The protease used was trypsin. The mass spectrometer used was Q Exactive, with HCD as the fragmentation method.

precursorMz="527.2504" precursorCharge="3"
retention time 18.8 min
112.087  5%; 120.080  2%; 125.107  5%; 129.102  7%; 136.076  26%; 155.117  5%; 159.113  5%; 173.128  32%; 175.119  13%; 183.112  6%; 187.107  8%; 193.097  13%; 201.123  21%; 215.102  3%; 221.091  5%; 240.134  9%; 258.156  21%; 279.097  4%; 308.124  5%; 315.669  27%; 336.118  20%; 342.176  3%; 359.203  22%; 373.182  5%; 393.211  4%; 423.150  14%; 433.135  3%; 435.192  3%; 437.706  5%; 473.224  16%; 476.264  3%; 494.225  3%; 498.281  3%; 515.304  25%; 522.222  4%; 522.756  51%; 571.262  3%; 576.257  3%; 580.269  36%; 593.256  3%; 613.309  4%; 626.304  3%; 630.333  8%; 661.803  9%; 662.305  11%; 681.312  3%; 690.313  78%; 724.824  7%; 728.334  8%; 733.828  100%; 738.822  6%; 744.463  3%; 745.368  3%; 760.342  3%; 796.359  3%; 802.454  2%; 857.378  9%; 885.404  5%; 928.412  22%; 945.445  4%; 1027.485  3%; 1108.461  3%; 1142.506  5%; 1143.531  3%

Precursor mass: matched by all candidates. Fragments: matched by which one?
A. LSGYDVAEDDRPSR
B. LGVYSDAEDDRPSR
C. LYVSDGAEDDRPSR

Answer: A
Match counts for b and y ions: 16 for A, 12 for B and 12 for C.

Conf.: 0.99
Assigned peaks: y1 +R 175.12, y3 +PS 359.20, y4 +R 515.30, y4++ 258.16, y5 +D 630.33, y5++ 315.67, y6++ +D 373.18, y7++ +E 437.71, y8 +A 945.45, y8++ 473.22, y9++ +V 522.76, y10++ +D 580.27, y11++ +Y 661.80, y12++ +G 690.31, y13++ +S 733.83, b2 +LS 201.12, y3-NH3 342.18, y4-NH3 498.28, y5-NH3 613.31, y6-NH3 728.33, y7-NH3 857.38, y8-NH3 928.41, y9-NH3 1027.49, y10-NH3 1142.51, y10-H2O++ 571.26, y12-H2O++ 681.31, y13-H2O++ 724.82, b2-H2O 183.11, b3-H2O 240.13, a2 173.13, internal-DV-CO 187.11, internal-GY-CO 193.10, internal-DV 215.10, internal-GY 221.09, internal-YD 279.10, internal-SGY 308.12, internal-GYD 336.12, internal-SGYD 423.15, imm R-NH3 112.09, imm Y 136.08, y11++ iso1 662.31